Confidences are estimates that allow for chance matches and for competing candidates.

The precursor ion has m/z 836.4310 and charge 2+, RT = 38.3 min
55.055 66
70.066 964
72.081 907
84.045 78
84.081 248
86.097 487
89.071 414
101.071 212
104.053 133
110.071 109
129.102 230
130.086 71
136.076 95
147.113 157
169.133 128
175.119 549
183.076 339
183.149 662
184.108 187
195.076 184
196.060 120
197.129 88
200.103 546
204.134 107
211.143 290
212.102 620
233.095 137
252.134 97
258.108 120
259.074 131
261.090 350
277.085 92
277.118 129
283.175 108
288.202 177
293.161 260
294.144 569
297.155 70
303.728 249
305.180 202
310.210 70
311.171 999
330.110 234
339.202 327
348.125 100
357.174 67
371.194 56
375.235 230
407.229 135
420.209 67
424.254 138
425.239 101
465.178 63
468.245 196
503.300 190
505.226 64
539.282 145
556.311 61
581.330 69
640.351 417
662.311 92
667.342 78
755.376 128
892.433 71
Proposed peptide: NPVLDQLHDHQSIR [0.99]
PTMs: none; Calculated monoisotopic mass: 1670.8489 Da; Precursor error: -0.8 ppm; Explained intensity: 56%; Cleavages seen: 11 of 13; Precursor neutral mass: 1670.847 Da
Annotation: y1 = 175.12, y2 = 288.20, y3 = 375.24, y5 = 640.35, y6 = 755.38, y7 = 892.43, b2 = 212.10, b3 = 311.17, b4 = 424.25, b5 = 539.28, b6 = 667.34, b2-NH3 = 195.08, b3-H2O = 293.16, b3-NH3 = 294.14, b4-NH3 = 407.23, a2 = 184.11, a3 = 283.18, internal-PV-CO = 169.13, internal-PV = 197.13, internal-PVL = 310.21, internal-LDQ = 357.17, internal-PVLD = 425.24, Imm-P = 70.07, Imm-V = 72.08, Imm-Q-NH3 = 84.05, Imm-L/I = 86.10, Imm-Q = 101.07, Imm-H = 110.07

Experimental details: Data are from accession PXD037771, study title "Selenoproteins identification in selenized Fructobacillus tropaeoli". Sample origin: Fructobacillus tropaeoli. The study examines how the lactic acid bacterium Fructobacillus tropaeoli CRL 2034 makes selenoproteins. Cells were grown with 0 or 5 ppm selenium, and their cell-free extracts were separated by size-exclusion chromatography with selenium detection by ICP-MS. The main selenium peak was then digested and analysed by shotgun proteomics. Recorded for this sample: strain: CRL 2034; material: cell-free extract; medium: MRSf; time: 24 h growth; extract: size-exclusion chromatography selenium peak fraction, trypsin digest. Cleaved with trypsin. Precursors were fragmented using HCD; instrument: Q Exactive HF.